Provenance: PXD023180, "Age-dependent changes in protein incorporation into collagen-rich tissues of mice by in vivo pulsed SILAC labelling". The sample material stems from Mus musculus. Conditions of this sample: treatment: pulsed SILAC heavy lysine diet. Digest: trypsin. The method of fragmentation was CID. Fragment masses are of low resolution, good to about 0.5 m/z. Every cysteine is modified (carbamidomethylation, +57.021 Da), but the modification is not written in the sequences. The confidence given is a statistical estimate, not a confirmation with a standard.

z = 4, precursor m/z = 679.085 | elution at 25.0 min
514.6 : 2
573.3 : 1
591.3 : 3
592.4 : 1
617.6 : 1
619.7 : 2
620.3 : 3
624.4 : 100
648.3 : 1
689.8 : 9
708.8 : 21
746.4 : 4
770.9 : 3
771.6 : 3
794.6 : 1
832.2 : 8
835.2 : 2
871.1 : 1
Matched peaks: 591.3 (b6), 592.4 (b6 13C), 620.3 (a7), 689.8 (y23+++), 708.8 (y24+++), 770.9 (y16++), 835.2 (y18++)
Leading candidate: GYP(ox)GSIGPTGAAGAP(ox)GPHGSVGPAGKHGNR 30%
Precursor neutral mass: 2712.311 Da